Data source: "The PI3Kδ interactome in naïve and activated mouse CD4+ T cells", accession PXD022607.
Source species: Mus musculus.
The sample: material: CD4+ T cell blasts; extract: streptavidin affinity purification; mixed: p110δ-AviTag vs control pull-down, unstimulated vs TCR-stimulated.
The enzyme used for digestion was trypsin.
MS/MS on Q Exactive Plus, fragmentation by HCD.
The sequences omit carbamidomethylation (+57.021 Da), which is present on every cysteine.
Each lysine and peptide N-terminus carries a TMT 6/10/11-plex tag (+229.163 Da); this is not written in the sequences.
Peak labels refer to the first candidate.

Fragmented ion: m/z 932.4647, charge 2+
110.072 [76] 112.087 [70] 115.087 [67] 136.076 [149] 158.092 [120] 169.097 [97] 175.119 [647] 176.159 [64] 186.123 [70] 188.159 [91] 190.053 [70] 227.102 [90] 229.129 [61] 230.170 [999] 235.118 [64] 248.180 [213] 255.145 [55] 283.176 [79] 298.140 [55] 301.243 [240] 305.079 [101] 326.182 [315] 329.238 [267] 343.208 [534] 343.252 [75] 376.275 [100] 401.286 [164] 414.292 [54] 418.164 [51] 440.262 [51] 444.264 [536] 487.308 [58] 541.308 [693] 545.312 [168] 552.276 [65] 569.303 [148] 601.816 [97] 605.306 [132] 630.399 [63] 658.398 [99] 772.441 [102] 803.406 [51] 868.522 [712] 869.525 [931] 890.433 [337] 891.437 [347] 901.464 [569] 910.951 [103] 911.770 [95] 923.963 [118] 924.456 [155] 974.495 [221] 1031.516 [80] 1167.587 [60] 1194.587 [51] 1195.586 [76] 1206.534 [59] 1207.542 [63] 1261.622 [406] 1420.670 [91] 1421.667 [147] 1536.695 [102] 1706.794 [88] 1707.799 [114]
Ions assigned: 230.170 cleaved tag, 175.119 y1, 444.264 b2, 343.208 y3, 891.437 y8 isotope, 890.433 y8, 326.182 y3-17, 329.238 b1, 301.243 a1, 974.495 b7, 545.312 b3, 136.076 imm Y, 569.303 y5, 1421.667 y13 isotope, 158.092 y1-17, 772.441 b5, 658.398 b4, 1420.670 y13, 1031.516 b8, 1195.586 b9 isotope, 112.087 imm R-17, 552.276 y5-17, 1207.542 y11 isotope, 630.399 a4, 229.129 y2-17, 1206.534 y11, 298.140 int(EPA), 1194.587 b9
Assignment: VDTLNSDGYTPEPAR
Probability: 99%
Formula: C77[13C]4H127N20[15N]O29 | Calculated mass: 1862.9213 Da | Mass error: -3.5 ppm | Share of listed intensity explained: 50% | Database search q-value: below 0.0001 | From protein: Tyrosine-protein kinase ZAP-70 (Zap70, P43404) | Position in protein: 282-296 | Observed mass: 1862.915 Da